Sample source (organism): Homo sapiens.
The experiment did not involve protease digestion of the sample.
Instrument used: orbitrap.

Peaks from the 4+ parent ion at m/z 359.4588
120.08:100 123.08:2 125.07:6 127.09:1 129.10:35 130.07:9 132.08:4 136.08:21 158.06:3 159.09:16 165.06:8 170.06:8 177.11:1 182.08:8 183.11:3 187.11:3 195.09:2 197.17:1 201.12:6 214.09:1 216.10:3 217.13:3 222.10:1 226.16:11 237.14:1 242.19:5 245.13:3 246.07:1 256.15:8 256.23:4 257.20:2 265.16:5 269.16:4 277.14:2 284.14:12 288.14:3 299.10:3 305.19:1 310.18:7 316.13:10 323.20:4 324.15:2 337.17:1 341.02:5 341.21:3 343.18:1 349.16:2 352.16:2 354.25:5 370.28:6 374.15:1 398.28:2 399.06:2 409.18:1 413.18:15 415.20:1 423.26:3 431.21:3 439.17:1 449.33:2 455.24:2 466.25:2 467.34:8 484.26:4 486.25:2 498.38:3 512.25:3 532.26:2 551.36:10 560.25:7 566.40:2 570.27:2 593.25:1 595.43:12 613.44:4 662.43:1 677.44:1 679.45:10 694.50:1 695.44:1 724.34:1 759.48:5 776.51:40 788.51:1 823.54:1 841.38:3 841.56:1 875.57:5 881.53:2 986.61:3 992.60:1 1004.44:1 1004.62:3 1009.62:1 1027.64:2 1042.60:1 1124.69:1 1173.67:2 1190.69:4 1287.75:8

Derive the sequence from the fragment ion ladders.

The precursor ion (m/z 359.4588, charge 4+) has a neutral mass of 1433.806 Da.

Here is the y series, read from the C-terminus and starting from water plus a proton (19.018):
y1 182.08: +163.06 = Y
y2 310.18: +128.10 = K
y3 423.26: +113.08 = L/I
y4 551.36: +128.10 = K
y5 679.45: +128.09 = K
y6 776.51: +97.06 = P
y7 875.57: +99.06 = V
y8 1004.62: +129.05 = E
y9 1190.69: +186.07 = W
y10 1287.75: +97.06 = P
Final y -> MH+: 147.06 = F

b series, read from the N-terminus, starting from a proton (1.007):
b2 245.13: +244.12 = tentatively F + P, or L/I + M, order unknown
b3 431.21: +186.08 = W
b4 560.25: +129.04 = E

So the match is FPWEVPKKLKY, and its mass works out to 1433.807 Da. The masses do not tell L from I, so that choice is not read from the ladders.

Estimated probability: 0.99
Annotation: 182.08 = y1; 310.18 = y2; 423.26 = y3; 551.36 = y4; 679.45 = y5; 776.51 = y6; 875.57 = y7; 1004.62 = y8; 1190.69 = y9; 1287.75 = y10; 245.13 = b2; 431.21 = b3; 560.25 = b4; 662.43 = y5-NH3; 759.48 = y6-NH3; 986.61 = y8-H2O; 1173.67 = y9-NH3; 217.13 = a2; 532.26 = a4; 226.16 = internal-PK; 242.19 = internal-KL; 256.15 = internal-PW-CO; 257.20 = internal-KK; 284.14 = internal-PW; 288.14 = internal-WE-CO; 316.13 = internal-WE; 354.25 = internal-PKK; 370.28 = internal-KKL; 413.18 = internal-PWE; 415.20 = internal-WEV; 467.34 = internal-PKKL; 498.38 = internal-KKLK; 512.25 = internal-PWEV; 595.43 = internal-PKKLK; 120.08 = Imm-F; 136.08 = Imm-Y; 159.09 = Imm-W